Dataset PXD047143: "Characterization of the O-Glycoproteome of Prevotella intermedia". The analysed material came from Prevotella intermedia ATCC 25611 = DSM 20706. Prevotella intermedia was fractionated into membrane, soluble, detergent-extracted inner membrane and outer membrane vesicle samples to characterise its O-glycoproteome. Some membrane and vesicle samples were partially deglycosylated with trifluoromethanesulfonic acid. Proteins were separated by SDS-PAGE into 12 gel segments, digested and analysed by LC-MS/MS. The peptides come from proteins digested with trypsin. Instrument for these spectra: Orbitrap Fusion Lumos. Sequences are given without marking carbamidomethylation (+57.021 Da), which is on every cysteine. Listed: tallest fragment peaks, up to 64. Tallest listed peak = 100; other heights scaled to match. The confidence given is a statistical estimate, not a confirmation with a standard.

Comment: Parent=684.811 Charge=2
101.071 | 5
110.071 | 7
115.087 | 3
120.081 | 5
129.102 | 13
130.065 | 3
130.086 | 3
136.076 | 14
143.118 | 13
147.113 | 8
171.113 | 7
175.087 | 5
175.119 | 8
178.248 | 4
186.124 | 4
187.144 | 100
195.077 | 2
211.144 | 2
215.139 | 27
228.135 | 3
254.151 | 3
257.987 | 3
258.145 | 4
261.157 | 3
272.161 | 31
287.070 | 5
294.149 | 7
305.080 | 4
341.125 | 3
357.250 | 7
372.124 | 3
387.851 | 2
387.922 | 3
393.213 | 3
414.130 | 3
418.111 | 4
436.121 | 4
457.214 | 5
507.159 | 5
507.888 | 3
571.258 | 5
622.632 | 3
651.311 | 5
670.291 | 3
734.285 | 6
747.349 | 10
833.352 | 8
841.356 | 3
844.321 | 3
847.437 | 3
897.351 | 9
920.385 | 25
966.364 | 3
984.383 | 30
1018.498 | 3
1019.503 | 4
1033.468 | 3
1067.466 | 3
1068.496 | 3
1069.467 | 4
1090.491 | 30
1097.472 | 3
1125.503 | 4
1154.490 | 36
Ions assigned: y1 +K = 147.113 | y2 +M(+15.99) = 294.149 | y3 +Y = 457.214 | y4 +N = 571.258 | y5 +M(+31.99) = 734.285 | y6 +Y = 897.351 | y7 +S = 984.383 | y8 +L = 1097.472 | y9 +G = 1154.490 | b2 +TL = 215.139 | b3 +G = 272.161 | y1-H2O = 129.102 | y1-NH3 = 130.086 | y3-CH4SO = 393.213 | y5-CH4SO = 670.291 | y6-CH4SO = 833.352 | y7-CH4SO = 920.385 | y7-H2O = 966.364 | y8-CH4SO = 1033.468 | y9-CH4SO = 1090.491 | b3-H2O = 254.151 | a2 = 187.144 | int. LG-CO = 143.118 | int. LG = 171.113 | int. GLS = 258.145 | immonium Y = 136.076
Proposed peptides:
1. TLGLSYM(+31.99)NYM(+15.99)K	90%
Elemental formula: C59H93N13O20S2 | Calculated mass: 1367.6101 Da | Matched intensity: 73% | Bond coverage: 9 of 10 | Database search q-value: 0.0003 | Measured neutral mass: 1367.607 Da | Order taken from the database: T1-L2